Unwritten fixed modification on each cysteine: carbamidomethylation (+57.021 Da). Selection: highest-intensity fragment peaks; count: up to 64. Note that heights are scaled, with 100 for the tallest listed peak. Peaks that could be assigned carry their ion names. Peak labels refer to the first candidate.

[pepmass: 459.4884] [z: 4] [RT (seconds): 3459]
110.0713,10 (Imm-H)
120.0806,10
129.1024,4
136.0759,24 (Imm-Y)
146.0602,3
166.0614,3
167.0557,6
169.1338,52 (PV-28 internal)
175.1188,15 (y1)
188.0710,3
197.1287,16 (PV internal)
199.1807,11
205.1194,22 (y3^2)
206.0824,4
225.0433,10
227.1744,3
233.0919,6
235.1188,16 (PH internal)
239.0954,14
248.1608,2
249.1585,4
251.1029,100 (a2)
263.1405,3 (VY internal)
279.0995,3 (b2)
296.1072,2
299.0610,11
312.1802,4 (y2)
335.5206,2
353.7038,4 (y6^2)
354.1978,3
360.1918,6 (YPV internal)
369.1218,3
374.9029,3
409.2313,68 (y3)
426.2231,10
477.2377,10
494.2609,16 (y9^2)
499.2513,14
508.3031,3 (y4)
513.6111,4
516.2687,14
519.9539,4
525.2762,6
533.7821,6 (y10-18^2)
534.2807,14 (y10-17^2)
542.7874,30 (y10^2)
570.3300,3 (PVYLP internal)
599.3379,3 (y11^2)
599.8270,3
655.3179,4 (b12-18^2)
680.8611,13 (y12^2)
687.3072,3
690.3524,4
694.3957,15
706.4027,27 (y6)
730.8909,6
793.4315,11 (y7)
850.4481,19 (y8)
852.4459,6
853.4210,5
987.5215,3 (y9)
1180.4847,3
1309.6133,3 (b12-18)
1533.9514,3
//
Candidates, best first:
1) DYPVYLPHGSPTVPHR	99%
Mods: none
Elemental formula: C85H123N23O23
Theoretical neutral mass: 1833.9162 Da
Explained intensity: 69%
Protein match: Protein fuzzy homolog (FUZ, Q9BT04)
Location: 219-234
Precursor neutral mass: 1833.924 Da
Stretches of unproven order: D1-Y2, P3-V4, P11-T12

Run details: The sample comes from Homo sapiens. Digestion: trypsin. Fragmented by HCD.